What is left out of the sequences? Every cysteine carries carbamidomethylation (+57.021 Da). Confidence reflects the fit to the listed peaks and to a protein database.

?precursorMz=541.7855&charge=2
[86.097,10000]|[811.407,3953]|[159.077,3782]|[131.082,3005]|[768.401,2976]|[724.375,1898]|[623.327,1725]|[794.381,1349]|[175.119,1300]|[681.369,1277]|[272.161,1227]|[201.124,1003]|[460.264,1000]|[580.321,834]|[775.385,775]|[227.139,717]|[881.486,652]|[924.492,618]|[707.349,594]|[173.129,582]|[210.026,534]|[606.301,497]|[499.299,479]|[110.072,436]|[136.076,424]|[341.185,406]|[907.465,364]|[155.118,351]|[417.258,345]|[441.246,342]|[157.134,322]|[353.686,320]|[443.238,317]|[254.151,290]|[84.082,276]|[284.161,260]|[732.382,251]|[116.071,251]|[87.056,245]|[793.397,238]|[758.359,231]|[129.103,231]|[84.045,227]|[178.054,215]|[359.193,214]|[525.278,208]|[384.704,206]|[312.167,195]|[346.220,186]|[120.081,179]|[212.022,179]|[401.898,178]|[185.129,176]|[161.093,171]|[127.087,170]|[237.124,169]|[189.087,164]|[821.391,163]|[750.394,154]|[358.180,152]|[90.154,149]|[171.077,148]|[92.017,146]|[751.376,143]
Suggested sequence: SALSTYNK[Carbamyl]R
How sure: highly likely
Precursor error: +4.5 ppm; Cleavages seen: 7 of 8; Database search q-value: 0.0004; From protein: Putative Outer membrane efflux protein (NITINOP_3265, A0A0S4KXZ3); Protein positions: 405-413; Taxon: Candidatus Nitrospira; Measured neutral mass: 1081.556 Da; Residues whose order the peaks leave open: S1-A2
Peak identities:
[86.097,10000] <immonium L/I>|[811.407,3953] <y6>|[159.077,3782] <b2>|[131.082,3005] <a2>|[768.401,2976] <?>|[724.375,1898] <y5>|[623.327,1725] <y4>|[794.381,1349] <y6-NH3>|[175.119,1300] <y1>|[681.369,1277] <?>|[272.161,1227] <b3>|[201.124,1003] <LS internal>|[460.264,1000] <y3>|[580.321,834] <?>|[775.385,775] <?>|[227.139,717] <?>|[881.486,652] <?>|[924.492,618] <y7>|[707.349,594] <y5-NH3>|[173.129,582] <LS-CO internal>|[210.026,534] <?>|[606.301,497] <y4-NH3>|[499.299,479] <?>|[110.072,436] <?>|[136.076,424] <immonium Y>|[341.185,406] <b4-H2O>|[907.465,364] <y7-NH3>|[155.118,351] <?>|[417.258,345] <?>|[441.246,342] <?>|[157.134,322] <AL-CO internal>|[353.686,320] <y5-H2O++>|[443.238,317] <y3-NH3>|[254.151,290] <b3-H2O>|[84.082,276] <?>|[284.161,260] <?>|[732.382,251] <?>|[116.071,251] <?>|[87.056,245] <immonium N>|[793.397,238] <y6-H2O>|[758.359,231] <?>|[129.103,231] <?>|[84.045,227] <?>|[178.054,215] <?>|[359.193,214] <b4>|[525.278,208] <?>|[384.704,206] <?>|[312.167,195] <y4++>|[346.220,186] <y2>|[120.081,179] <?>|[212.022,179] <?>|[401.898,178] <?>|[185.129,176] <AL internal>|[161.093,171] <ST-CO internal>|[127.087,170] <?>|[237.124,169] <?>|[189.087,164] <ST internal>|[821.391,163] <?>|[750.394,154] <?>|[358.180,152] <?>|[90.154,149] <?>|[171.077,148] <ST-H2O internal>|[92.017,146] <?>|[751.376,143] <?>

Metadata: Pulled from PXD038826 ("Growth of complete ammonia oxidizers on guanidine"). The sample was prepared from Candidatus Nitrospira inopinata. Enzymatic digestion was performed using trypsin. Fragmentation was carried out by HCD, with Q Exactive HF as the instrument.